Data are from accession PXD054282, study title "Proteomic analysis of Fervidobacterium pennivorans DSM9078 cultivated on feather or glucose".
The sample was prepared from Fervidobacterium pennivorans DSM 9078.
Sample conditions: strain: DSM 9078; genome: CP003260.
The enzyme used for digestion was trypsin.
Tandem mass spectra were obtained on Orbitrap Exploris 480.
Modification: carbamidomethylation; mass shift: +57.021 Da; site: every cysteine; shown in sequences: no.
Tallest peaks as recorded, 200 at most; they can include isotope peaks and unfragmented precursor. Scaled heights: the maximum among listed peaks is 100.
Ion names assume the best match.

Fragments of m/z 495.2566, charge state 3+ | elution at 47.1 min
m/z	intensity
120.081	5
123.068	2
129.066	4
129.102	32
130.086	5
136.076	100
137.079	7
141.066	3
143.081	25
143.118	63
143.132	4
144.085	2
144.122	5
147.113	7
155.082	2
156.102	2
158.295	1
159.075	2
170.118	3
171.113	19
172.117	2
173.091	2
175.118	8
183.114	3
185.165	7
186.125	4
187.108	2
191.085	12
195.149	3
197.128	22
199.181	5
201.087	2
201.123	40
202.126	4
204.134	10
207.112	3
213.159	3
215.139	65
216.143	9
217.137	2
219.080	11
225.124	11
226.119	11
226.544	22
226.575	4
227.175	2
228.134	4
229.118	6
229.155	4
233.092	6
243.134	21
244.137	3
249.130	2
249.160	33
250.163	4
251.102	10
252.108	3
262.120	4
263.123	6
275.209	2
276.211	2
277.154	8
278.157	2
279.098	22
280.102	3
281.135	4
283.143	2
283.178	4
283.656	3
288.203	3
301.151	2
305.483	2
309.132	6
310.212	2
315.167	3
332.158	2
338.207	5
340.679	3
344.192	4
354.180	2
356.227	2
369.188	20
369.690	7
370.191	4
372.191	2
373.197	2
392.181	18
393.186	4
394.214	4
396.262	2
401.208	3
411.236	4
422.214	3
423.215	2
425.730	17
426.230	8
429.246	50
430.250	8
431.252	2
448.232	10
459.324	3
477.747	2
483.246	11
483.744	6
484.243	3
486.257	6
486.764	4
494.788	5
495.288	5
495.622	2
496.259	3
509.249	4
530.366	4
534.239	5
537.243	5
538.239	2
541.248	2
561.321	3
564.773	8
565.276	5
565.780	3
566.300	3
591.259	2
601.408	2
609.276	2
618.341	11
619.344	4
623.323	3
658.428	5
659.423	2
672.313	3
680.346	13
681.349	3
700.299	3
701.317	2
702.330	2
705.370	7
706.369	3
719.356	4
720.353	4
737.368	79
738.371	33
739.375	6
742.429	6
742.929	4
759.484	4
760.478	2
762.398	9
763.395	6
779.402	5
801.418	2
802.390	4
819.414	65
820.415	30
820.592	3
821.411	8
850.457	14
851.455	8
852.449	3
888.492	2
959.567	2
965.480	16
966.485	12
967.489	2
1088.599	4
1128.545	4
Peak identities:
ion	m/z
y1-H2O	129.102
y1-NH3	130.086
immonium Y	136.076
immonium Y isotope	137.079
IG-CO internal	143.118
IG-CO internal isotope	144.122
y1	147.113
IG internal	171.113
IG internal isotope	172.117
y2-H2O	186.125
y2-NH3	187.108
LL-CO internal	199.181
DI-CO internal	201.123
DI-CO internal isotope	202.126
y2	204.134
a2	215.139
a2 isotope	216.143
b2-H2O	225.124
PQ internal	226.119
LL internal	227.175
IGG internal	228.134
DI internal	229.118
b2	243.134
b2 isotope	244.137
LY-CO internal	249.160
LY-CO internal isotope	250.163
YD-CO internal	251.102
GGH internal	252.108
LY internal	277.154
LY internal isotope	278.157
YD internal	279.098
YD internal isotope	280.102
y5++	283.656
GGGH internal	309.132
y3-NH3	315.167
b3-H2O	338.207
y7++	340.679
y8++	369.188
y8++ isotope	369.690
y8++ 2nd isotope	370.191
LYD internal	392.181
LYD internal isotope	393.186
y4-H2O	411.236
y9++	425.730
y9++ isotope	426.230
y4	429.246
y4 isotope	430.250
y4 2nd isotope	431.252
y10++	483.246
y10++ isotope	483.744
y10++ 2nd isotope	484.243
y11++	564.773
y11++ isotope	565.276
y11++ 2nd isotope	565.780
y5	566.300
y6	623.323
y7	680.346
y7 isotope	681.349
y8	737.368
y8 isotope	738.371
y8 2nd isotope	739.375
y9	850.457
y9 isotope	851.455
y10	965.480
y10 isotope	966.485
y10 2nd isotope	967.489
y11	1128.545
Call: ELLYDIGGGHPQGK
Assignment confidence: 99%
Mods: none
Monoisotopic mass: 1482.7467 Da
Bond coverage: 11 of 13
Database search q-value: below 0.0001
Precursor neutral mass: 1482.748 Da